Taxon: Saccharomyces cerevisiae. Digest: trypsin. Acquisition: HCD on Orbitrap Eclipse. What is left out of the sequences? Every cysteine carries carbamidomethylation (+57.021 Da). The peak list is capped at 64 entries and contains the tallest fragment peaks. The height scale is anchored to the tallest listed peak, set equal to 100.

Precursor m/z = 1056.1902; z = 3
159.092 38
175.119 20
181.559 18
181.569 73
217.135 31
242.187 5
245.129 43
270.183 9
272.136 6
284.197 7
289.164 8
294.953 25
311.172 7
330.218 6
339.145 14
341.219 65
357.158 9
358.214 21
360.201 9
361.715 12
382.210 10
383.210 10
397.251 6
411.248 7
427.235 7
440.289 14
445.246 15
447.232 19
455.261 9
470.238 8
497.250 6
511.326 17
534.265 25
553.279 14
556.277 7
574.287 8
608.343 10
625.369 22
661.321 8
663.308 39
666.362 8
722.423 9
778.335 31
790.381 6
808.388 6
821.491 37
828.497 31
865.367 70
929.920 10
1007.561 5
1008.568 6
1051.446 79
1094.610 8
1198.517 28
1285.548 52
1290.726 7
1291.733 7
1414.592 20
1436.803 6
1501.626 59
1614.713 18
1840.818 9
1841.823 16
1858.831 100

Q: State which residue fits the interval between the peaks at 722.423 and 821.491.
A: Gap 99.068: valine (V), residue mass 99.068.

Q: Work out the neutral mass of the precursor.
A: 3165.549 Da; that is (m/z − 1.00728) times 3.

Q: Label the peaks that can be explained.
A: y1 +R (175.119), y2 +N (289.164), y3 +A (360.201), y4 +S (447.232), y5 +S (534.265), y6 +E (663.308), y7 +D (778.335), y8 +S (865.367), y9 +W (1051.446), y10 +F (1198.517), y11 +S (1285.548), y12 +E (1414.592), y13 +S (1501.626), y14 +I (1614.713), y16 +PF (1858.831), y16²⁺ (929.920), b3 +GIK(+42.01) (341.219), b4 +V (440.289), b5 +A (511.326), b6 +N (625.369), b7 +P (722.423), b7²⁺ (361.715), b8 +V (821.491), b8²⁺ (411.248), b9 +W (1007.561), b10 +S (1094.610), y2-NH3 (272.136), y16-H2O (1840.818), b6-NH3 (608.343), b12-H2O (1290.726), int(PF-CO) (217.135), int(K(+42.01)V-CO) (242.187), int(PF) (245.129), int(K(+42.01)V) (270.183), int(IK(+42.01)) (284.197), int(NPV) (311.172), int(IPF) (358.214), int(VANP) (382.210), int(PVW) (383.210), int(PFIS) (445.246), int(K(+42.01)VAN) (455.261), int(PVWS) (470.238), int(NPVW) (497.250), int(PFISE) (574.287), int(PFISES) (661.321), Imm-W (159.092), b9 isotope (1008.568), b12-H2O isotope (1291.733), y16-H2O isotope (1841.823)

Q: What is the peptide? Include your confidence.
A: GIK(+42.01)VANPVWSTIPFISESFWSDESSANR, 90%; else (+42.01)-GIKVANPVWSTIPFISESFWSDESSANR, 10%

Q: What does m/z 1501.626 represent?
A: That peak, m/z 1501.626, is y13: the last 13 residues (SESFWSDESSANR), charge 1+.

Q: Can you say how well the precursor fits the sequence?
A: With a calculated m/z of 1056.1875, the error comes to +2.5 ppm.